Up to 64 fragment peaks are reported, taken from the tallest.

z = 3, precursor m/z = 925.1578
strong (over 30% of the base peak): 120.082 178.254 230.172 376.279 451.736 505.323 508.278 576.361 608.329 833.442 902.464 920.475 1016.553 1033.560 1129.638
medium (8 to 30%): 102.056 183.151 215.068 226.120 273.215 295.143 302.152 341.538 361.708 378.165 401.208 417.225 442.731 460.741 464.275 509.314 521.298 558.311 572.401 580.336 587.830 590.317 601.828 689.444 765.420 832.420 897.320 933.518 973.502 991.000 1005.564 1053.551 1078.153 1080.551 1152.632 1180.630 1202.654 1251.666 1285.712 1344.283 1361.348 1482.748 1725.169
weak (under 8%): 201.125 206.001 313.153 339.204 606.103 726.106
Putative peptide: [TMT6plex]-AYGSPQSLFATEVLM[Oxidation]DELAEK[TMT6plex] - very high
Theoretical neutral mass: 2772.4297 Da | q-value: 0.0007 | Source protein: Aldehyde oxidase and xanthine dehydrogenase molybdopterin binding (Dhaf_3146, B8G1B6) | Protein positions: 535-555 | Protein's organism: Desulfitobacterium hafniense | Order taken from the database: A1-Y2, P5-Q6, T11-L14, D16-E17
Ion assignments: y1 at 376.279; y2 at 505.323; y3 at 576.361; y4 at 689.444; y6 at 933.518; y7 at 1080.551; b2 at 464.275; b3 at 521.298; b4 at 608.329; b6 at 833.442; b7 at 920.475; b8 at 1033.560; b9 at 1180.630; b10 at 1251.666; y7-64 at 1016.553; y8-64 at 1129.638; b4-18 at 590.317; b7-18 at 902.464; a1 at 273.215; a4 at 580.336; a8 at 1005.564; a9 at 1152.632; internal-SL at 201.125; internal-PQ at 226.120; internal-SPQ-18 at 295.143; internal-SPQ at 313.153; internal-ATEV at 401.208; imm. E at 102.056; imm. F at 120.082; tag ion at 230.172

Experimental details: Sample source (organism): Desulfitobacterium hafniense DCB-2. Sample details: strain: DCB-2; material: cells; extract: OFF-Gel peptide fraction; fraction: 02. Cleavage enzyme: trypsin. Instrument used: Orbitrap Fusion Lumos. Fragmentation used: HCD.